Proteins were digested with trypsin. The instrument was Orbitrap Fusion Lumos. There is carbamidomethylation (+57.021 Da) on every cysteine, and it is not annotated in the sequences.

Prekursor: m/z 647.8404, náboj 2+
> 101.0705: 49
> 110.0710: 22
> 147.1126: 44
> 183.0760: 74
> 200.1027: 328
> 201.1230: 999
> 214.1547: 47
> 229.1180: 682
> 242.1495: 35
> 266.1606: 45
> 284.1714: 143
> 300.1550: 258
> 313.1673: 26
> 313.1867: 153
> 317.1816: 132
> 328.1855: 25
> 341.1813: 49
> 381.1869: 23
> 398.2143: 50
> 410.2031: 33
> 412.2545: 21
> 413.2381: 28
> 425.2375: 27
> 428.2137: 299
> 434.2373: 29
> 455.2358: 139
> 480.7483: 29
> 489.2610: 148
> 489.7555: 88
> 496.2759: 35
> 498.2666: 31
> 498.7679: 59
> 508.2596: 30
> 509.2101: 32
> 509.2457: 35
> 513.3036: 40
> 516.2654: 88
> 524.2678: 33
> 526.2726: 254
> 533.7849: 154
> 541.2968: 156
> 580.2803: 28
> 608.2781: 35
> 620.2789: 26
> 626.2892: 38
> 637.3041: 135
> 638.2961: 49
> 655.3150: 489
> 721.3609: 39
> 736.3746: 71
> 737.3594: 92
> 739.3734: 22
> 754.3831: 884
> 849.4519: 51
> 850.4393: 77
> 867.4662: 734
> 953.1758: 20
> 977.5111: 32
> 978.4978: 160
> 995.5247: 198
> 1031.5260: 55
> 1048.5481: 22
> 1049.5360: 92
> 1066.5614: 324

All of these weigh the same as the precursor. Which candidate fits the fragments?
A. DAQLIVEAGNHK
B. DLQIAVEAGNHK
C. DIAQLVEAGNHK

Option C. Looking at matched b and y ions, we get 11 for A, 11 for B and 17 for C.

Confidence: secure
Explained peaks: {"101.0705": "imm(Q)", "110.0710": "imm(H)", "147.1126": "y1", "200.1027": "internal-AQ", "201.1230": "a2", "214.1547": "internal-QL-28", "229.1180": "b2", "242.1495": "internal-QL", "266.1606": "y2-18", "284.1714": "y2", "300.1550": "b3", "313.1867": "internal-IAQ", "381.1869": "y3-17", "398.2143": "y3", "410.2031": "b4-18", "412.2545": "internal-AQLV", "413.2381": "internal-LVEA", "428.2137": "b4", "434.2373": "y8^2", "455.2358": "y4", "489.2610": "y9-18^2", "489.7555": "y9-17^2", "498.2666": "y9^2", "509.2457": "y5-17", "513.3036": "a5", "524.2678": "b5-17", "526.2726": "y5", "533.7849": "y10^2", "541.2968": "b5", "637.3041": "y6-18", "655.3150": "y6", "736.3746": "y7-18", "737.3594": "y7-17", "754.3831": "y7", "849.4519": "y8-18", "850.4393": "y8-17", "867.4662": "y8", "977.5111": "y9-18", "978.4978": "y9-17", "995.5247": "y9", "1048.5481": "y10-18", "1049.5360": "y10-17", "1066.5614": "y10"}